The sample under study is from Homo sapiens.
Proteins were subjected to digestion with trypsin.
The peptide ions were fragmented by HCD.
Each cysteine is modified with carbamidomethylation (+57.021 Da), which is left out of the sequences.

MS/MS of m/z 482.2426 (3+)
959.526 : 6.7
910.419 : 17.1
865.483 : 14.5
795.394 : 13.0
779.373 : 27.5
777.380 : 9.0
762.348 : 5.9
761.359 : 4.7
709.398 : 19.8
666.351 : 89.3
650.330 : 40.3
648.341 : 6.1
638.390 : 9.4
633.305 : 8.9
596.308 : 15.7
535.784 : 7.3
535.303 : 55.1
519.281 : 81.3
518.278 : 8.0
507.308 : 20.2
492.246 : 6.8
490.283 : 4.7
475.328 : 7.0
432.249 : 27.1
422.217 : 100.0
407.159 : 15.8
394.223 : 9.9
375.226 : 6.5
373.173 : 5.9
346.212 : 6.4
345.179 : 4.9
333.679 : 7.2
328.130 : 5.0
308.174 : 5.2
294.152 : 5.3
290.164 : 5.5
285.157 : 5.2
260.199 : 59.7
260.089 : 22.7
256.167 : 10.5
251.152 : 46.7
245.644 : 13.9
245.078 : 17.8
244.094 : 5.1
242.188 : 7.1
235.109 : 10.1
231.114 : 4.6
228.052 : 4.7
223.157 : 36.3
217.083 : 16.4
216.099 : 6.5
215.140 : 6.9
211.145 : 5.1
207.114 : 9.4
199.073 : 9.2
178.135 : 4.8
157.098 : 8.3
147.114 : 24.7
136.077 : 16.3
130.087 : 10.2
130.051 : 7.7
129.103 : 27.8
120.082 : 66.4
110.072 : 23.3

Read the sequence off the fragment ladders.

Precursor at m/z 482.2426 and 3+, hence neutral mass 1443.706 Da.

y ladder as read from the C-terminus, with water plus a proton (19.018) as the base:
y1 147.114: +128.096 = K
y2 260.199: +113.085 = L/I
y3 375.226: +115.027 = D
y4 432.249: +57.023 = G
y5 519.281: +87.032 = S
y6 666.351: +147.070 = F
y7 795.394: +129.043 = E
y8 910.419: +115.025 = a gap consistent with D
How far from the last y ion to MH+? 534.29 = a gap, left open

b series, read from the N-terminus, starting from a proton (1.007):
b2 251.152: +250.145 = possibly H + L/I
b3 308.174: +57.022 = G
b4 422.217: +114.043 = N
b5 535.303: +113.086 = L/I
b6 650.330: +115.027 = a gap consistent with D
b7 779.373: +129.043 = E

Putting the steps together: (250.145 Da)GNL(115.027 Da)EFSGDLK. This is not a full sequence. Leu and Ile weigh the same, so both are written L.

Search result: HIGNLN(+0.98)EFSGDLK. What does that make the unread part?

The gap of 250.145 is HI, calculated 250.143.
The gap of 115.027 is N(+0.98), calculated 115.027.
Its calculated mass is 1443.699 Da, and the precursor gives 1443.706.

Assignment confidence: 99%
Fragment matches: 110.072 imm. H, 120.082 imm. F, 129.103 y1-H2O, 130.087 y1-NH3, 147.114 y1, 207.114 internal FS-CO, 217.083 internal N(+0.98)E-CO, 223.157 a2, 235.109 internal FS, 242.188 y2-H2O, 245.078 internal N(+0.98)E, 251.152 b2, 260.089 internal SGD, 260.199 y2, 285.157 internal IGN, 290.164 b3-H2O, 308.174 b3, 333.679 y6 2+, 373.173 internal SGDL, 375.226 y3, 394.223 a4, 407.159 internal FSGD, 422.217 b4, 432.249 y4, 507.308 a5, 518.278 b5-NH3, 519.281 y5, 535.303 b5, 633.305 b6-NH3, 648.341 y6-H2O, 650.330 b6, 666.351 y6, 761.359 b7-H2O, 762.348 b7-NH3, 777.380 y7-H2O, 779.373 b7, 795.394 y7, 910.419 y8